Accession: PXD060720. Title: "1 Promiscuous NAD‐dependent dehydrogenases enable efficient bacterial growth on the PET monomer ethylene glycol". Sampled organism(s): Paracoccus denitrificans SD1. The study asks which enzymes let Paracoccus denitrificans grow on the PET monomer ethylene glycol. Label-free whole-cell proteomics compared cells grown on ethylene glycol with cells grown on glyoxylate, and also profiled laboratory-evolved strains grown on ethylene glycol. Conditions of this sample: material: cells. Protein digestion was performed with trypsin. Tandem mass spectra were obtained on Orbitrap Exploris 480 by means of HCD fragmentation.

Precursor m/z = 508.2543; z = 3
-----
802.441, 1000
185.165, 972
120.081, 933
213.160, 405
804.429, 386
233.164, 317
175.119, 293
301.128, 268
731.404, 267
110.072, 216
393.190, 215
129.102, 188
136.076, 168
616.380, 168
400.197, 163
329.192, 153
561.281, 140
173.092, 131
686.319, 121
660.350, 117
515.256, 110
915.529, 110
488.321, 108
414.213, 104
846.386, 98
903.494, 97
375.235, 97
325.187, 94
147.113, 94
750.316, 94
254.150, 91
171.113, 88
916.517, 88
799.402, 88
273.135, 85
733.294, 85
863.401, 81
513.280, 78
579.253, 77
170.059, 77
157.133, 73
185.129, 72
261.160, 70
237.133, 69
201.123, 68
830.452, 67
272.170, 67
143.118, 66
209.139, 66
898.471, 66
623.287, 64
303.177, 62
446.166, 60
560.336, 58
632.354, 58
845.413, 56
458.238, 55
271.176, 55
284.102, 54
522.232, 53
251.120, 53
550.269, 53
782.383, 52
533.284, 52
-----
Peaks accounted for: 175.119 (y1) | 393.190 (y3) | 522.232 (y4) | 579.253 (y5) | 750.316 (y7) | 863.401 (y8) | 550.269 (y10 2+) | 261.160 (b2) | 561.281 (b4) | 660.350 (b5) | 830.452 (b7) | 329.192 (y3-CH4SO) | 458.238 (y4-CH4SO) | 515.256 (y5-CH4SO) | 686.319 (y7-CH4SO) | 733.294 (y7-NH3) | 799.402 (y8-CH4SO) | 898.471 (y9-CH4SO) | 623.287 (y11-NH3 2+) | 233.164 (a2) | 533.284 (a4) | 632.354 (a5) | 400.197 (YHV internal) | 414.213 (LYH internal) | 513.280 (LYHV internal) | 110.072 (immonium H) | 120.081 (immonium F) | 136.076 (immonium Y)
Peptide matches:
* FLYHVLGNGEAM(ox)R (confidence 99%)
Mass error: +0.8 ppm
Share of listed intensity explained: 41%
Bond coverage: 10 of 12
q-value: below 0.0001
Organism: Paracoccus denitrificans
Precursor neutral mass: 1521.741 Da
Order taken from the database: F1-L2, A11-M12